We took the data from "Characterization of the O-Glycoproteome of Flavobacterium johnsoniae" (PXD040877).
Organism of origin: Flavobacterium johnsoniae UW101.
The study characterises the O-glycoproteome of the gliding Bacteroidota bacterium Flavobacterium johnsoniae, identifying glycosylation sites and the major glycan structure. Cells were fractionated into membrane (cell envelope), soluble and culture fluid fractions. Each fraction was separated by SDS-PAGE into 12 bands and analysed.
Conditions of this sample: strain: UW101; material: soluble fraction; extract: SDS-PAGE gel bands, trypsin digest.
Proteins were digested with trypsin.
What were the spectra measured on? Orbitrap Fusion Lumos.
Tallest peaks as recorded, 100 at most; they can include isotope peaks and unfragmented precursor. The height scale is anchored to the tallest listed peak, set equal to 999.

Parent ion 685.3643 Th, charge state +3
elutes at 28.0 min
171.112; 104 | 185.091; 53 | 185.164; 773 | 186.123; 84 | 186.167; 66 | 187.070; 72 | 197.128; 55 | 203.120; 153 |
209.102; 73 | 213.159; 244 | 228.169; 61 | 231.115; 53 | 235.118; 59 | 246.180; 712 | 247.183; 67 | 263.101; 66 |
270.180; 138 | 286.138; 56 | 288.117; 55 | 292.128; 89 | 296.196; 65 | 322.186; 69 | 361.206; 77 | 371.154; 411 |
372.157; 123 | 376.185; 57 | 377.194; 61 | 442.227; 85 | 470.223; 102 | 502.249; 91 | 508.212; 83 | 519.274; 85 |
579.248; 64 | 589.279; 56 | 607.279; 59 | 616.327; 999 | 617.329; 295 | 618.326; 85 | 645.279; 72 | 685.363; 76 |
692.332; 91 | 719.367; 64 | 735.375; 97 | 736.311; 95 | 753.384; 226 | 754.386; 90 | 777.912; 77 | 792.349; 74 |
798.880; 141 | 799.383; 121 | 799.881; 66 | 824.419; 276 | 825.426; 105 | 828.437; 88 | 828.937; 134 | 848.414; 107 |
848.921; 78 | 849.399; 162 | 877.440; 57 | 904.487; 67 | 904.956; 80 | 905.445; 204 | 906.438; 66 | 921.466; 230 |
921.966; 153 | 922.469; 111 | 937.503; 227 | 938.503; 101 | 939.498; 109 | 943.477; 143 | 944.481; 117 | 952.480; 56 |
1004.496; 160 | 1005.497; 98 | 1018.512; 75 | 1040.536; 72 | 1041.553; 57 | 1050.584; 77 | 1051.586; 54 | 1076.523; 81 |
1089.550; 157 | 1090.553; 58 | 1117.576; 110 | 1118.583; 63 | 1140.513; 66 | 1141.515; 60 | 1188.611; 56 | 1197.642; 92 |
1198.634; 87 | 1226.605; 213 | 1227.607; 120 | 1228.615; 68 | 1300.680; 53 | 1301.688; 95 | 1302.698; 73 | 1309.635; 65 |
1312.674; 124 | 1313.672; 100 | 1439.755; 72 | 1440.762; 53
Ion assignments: 246.180 -> y2, 361.206 -> y3, 519.274 -> y5, 616.327 -> y6, 753.384 -> y7, 377.194 -> y7^2, 824.419 -> y8, 937.503 -> y9, 1050.584 -> y10, 1197.642 -> y11, 1312.674 -> y12, 777.912 -> y15^2, 828.437 -> y16^2, 921.466 -> y18^2, 213.159 -> b2, 270.180 -> b3, 1004.496 -> b10, 1117.576 -> b11, 1301.688 -> b13, 904.956 -> b18^2, 228.169 -> y2-H2O, 502.249 -> y5-NH3, 735.375 -> y7-H2O, 185.164 -> a2, 685.363 -> prec^3, 185.091 -> int(PS), 186.123 -> int(GK), 187.070 -> int(GE), 209.102 -> int(AH), 235.118 -> int(HP), 263.101 -> int(DF), 286.138 -> int(VGE), 288.117 -> int(GET), 322.186 -> int(IAH), 371.154 -> int(PSAN(+0.98)), 376.185 -> int(DFI), 470.223 -> int(PSAN(+0.98)V), 186.167 -> a2 isotope, 247.183 -> y2 isotope, 372.157 -> int(PSAN(+0.98)) isotope, 617.329 -> y6 isotope, 754.386 -> y7 isotope, 825.426 -> y8 isotope, 828.937 -> y16^2 isotope, 921.966 -> y18^2 isotope, 922.469 -> y18^2 2nd isotope, 938.503 -> y9 isotope, 939.498 -> y9 2nd isotope, 1005.497 -> b10 isotope, 1051.586 -> y10 isotope, 1118.583 -> b11 isotope, 1302.698 -> b13 isotope, 1313.672 -> y12 isotope
Best match: IVGETGGKDFIIAHPSAN(+0.98)VK, 0.99
Molecular formula: C92H148N24O29 | Calculated monoisotopic mass: 2053.0844 Da | Share of listed intensity explained: 66% | Backbone bonds with an ion: 14 of 19 | From protein: L-glutamate gamma-semialdehyde dehydrogenase (Fjoh_1753, A5FJ30) | Location: 290-309 | Protein's organism: Flavobacterium johnsoniae | Neutral mass: 2053.071 Da | Order not shown by the fragments: I1-V2, G6-K8, S16-A17, V19-K20